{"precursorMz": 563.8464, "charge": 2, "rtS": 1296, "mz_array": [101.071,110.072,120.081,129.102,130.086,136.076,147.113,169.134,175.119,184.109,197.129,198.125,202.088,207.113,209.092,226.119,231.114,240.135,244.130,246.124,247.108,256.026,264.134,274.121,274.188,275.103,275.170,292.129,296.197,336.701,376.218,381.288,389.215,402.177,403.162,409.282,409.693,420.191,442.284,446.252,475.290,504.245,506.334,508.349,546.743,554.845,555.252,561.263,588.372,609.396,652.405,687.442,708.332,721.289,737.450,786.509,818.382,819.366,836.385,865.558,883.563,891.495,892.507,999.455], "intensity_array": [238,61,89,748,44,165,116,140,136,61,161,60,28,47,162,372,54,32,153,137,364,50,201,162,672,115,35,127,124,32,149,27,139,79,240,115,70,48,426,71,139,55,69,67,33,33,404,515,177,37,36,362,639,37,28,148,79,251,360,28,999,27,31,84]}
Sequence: DKPVVIVTQK (confident, 99%)
Modifications: none
Formula: C51H91N13O15
Organism: Cellulophaga lytica
Observed mass: 1125.678 Da
Residues whose order the peaks leave open: none
Fragment assignments: 101.071 imm. Q, 129.102 y1-H2O, 130.086 y1-NH3, 147.113 y1, 226.119 b2-H2O, 244.130 b2, 275.170 y2, 296.197 PVV internal, 376.218 y3, 409.282 PVVI internal, 442.284 y8^2+, 475.290 y4, 506.334 y9^2+, 508.349 PVVIV internal, 554.845 p-H2O^2+, 588.372 y5, 609.396 PVVIVT internal, 652.405 b6, 687.442 y6, 786.509 y7, 865.558 y8-H2O, 883.563 y8

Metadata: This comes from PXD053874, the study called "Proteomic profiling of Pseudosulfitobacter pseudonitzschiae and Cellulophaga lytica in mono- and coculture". Organisms in this study: Cellulophaga lytica and Pseudosulfitobacter pseudonitzschiae. Experimental condition: material: cells from agar colonies; medium: RMAR agar (1.2% agar). enzyme=trypsin. Peptides were fragmented with HCD and the spectra were recorded on Orbitrap Exploris 480.